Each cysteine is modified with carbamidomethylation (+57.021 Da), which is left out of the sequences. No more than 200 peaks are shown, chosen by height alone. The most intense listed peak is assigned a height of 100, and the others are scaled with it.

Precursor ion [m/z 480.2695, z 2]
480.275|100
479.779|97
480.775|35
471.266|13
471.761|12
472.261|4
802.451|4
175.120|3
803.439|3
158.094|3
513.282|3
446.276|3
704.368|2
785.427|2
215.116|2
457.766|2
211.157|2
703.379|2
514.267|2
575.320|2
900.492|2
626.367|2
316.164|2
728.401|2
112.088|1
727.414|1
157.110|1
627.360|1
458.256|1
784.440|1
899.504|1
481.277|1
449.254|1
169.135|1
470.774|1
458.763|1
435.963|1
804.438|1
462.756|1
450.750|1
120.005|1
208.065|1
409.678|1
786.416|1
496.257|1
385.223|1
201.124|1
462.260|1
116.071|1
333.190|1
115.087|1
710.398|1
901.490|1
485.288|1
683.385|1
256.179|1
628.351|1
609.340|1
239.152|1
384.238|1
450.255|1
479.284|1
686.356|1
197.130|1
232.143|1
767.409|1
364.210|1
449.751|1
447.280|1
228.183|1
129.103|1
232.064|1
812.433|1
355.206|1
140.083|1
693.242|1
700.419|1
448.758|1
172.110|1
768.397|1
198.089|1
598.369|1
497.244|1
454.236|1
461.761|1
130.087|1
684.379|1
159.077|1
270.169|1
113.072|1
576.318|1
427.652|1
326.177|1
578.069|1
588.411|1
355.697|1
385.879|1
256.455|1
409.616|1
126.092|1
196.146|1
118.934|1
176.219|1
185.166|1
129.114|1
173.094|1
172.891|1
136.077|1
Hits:
#1 RVQ(deam)ELTGR	0.90
#2 RVQELTGR via the M+1 peak	0.05
A deamidated peptide is hard to tell from a heavier isotope of the unmodified one.
Mods: deamidation on Q3
Explained intensity: 58%
Bond coverage: 7 of 7
Interpreted peaks (best match): 112.09 -> Imm-R-17, 129.11 -> a1, 157.11 -> y1-18, 158.09 -> y1-17, 159.08 -> internal-TG, 175.12 -> y1, 215.12 -> y2-17, 228.18 -> a2, 232.14 -> y2, 239.15 -> b2-17, 256.18 -> b2, 316.16 -> y3-17, 333.19 -> y3, 355.70 -> b6-18^2, 385.22 -> b3, 446.28 -> y4, 447.28 -> y4+i, 471.27 -> prec-18^2, 471.76 -> prec-17^2, 472.26 -> prec-17^2+i, 480.28 -> prec^2, 480.78 -> prec^2+i, 481.28 -> prec^2+2i, 496.26 -> b4-18, 497.24 -> b4-17, 514.27 -> b4, 575.32 -> y5, 576.32 -> y5+i, 609.34 -> b5-18, 686.36 -> y6-18, 704.37 -> y6, 728.40 -> b6, 767.41 -> b7-18, 768.40 -> b7-17, 785.43 -> b7, 803.44 -> y7, 804.44 -> y7+i

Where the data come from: The sample is from Homo sapiens. Digestion was done with trypsin. Fragmented by HCD.